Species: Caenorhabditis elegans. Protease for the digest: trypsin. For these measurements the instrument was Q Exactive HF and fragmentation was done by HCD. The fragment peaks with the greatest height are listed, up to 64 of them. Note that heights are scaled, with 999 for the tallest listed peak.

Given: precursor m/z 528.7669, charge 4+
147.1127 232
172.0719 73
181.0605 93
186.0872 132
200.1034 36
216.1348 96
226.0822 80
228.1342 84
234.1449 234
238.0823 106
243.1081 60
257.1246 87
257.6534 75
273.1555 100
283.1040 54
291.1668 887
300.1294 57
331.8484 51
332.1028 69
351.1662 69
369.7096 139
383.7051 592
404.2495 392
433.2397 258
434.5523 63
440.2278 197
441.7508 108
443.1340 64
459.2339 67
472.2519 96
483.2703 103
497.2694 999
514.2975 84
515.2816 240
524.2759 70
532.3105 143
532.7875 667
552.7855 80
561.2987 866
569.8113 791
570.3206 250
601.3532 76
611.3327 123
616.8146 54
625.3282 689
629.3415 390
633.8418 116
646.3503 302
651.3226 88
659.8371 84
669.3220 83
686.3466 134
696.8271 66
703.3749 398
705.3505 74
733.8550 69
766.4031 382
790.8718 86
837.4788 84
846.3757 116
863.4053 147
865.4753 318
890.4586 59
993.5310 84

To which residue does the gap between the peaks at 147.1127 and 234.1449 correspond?
With a residue mass of 87.0320, serine (S) matches the gap of 87.0322.

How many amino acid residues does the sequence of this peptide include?
Number of residues: 19.

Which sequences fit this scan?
{"MREIVHVQAGQC[+57.0215]GNQIGSK": "99%"}

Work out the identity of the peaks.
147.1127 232 y1
172.0719 73 int. GN
181.0605 93 none
186.0872 132 int. GQ
200.1034 36 int. QA
216.1348 96 y2-H2O
226.0822 80 none
228.1342 84 int. VQ
234.1449 234 y2
238.0823 106 none
243.1081 60 int. NQ
257.1246 87 int. QAG
257.6534 75 y5-H2O²⁺
273.1555 100 y3-H2O
283.1040 54 none
291.1668 887 y3
300.1294 57 int. GNQ
331.8484 51 b8³⁺
332.1028 69 int. C[+57.0215]GN
351.1662 69 none
369.7096 139 none
383.7051 592 b6²⁺
404.2495 392 y4
433.2397 258 b7²⁺
434.5523 63 none
440.2278 197 none
441.7508 108 none
443.1340 64 none
459.2339 67 none
472.2519 96 none
483.2703 103 none
497.2694 999 b8²⁺
514.2975 84 y5-H2O
515.2816 240 y5-NH3
524.2759 70 b9-NH3²⁺
532.3105 143 y5
532.7875 667 b9²⁺
552.7855 80 b10-NH3²⁺
561.2987 866 b10²⁺
569.8113 791 none
570.3206 250 none
601.3532 76 a5
611.3327 123 b5-H2O
616.8146 54 b11-NH3²⁺
625.3282 689 b11²⁺
629.3415 390 b5
633.8418 116 none
646.3503 302 y6
651.3226 88 none
659.8371 84 none
669.3220 83 none
686.3466 134 y7-NH3
696.8271 66 b12-NH3²⁺
703.3749 398 y7
705.3505 74 none
733.8550 69 b13²⁺
766.4031 382 b6
790.8718 86 b14²⁺
837.4788 84 a7
846.3757 116 y8-NH3
863.4053 147 y8
865.4753 318 b7
890.4586 59 none
993.5310 84 b8

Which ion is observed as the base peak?
m/z 497.2694: b8²⁺, the first 8 residues (MREIVHVQ), charge 2+.

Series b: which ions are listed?
b5, b6, b7, b8, b9, b10, b11, b13 and b14.